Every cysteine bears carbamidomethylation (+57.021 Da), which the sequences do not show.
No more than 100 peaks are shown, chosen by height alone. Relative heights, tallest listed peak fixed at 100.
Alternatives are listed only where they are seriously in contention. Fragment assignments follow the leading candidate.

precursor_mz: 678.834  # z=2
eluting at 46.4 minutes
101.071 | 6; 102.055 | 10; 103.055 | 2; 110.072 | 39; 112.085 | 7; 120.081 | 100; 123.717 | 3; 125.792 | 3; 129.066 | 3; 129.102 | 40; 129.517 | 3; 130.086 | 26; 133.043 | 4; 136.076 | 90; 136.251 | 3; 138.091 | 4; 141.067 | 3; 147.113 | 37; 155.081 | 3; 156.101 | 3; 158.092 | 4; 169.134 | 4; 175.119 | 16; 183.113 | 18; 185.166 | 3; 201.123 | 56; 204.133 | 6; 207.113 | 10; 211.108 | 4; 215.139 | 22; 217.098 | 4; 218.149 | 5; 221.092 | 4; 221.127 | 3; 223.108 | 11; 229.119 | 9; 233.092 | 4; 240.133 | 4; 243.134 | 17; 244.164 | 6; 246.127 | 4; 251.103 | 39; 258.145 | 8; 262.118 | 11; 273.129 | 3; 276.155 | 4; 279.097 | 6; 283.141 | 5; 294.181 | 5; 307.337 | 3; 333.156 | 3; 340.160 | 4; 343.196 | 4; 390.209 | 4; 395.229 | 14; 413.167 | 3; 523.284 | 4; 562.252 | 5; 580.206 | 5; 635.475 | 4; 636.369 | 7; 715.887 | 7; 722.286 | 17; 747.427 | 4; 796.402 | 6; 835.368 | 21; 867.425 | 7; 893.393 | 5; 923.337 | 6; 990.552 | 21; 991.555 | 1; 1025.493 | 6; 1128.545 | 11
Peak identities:
y1 +K	147.113
y2 +F	294.181
y3 +T	395.229
y4 +Q	523.284
y5 +L	636.369
y6 +C	796.402
y9 +FNA	1128.545
b2 +EV	229.119
y1-H2O	129.102
y1-NH3	130.086
b2-H2O	211.108
a1	102.055
a2	201.123
FNA internal	333.156
LQT internal	343.196
imm Q	101.071
imm F	120.081
imm C(cam)	133.043
Leading candidate: EVFNACLQTFK (99%)
Source protein: Radical SAM domain-containing protein (pcaC, S5ZVD9) | Position in protein: 68-78

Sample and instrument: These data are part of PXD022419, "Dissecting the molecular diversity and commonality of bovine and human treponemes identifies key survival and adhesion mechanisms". Recorded for this sample: organism: Treponema pedis; material: cell pellet. The proteins had been digested by trypsin. Acquisition was done on Q Exactive.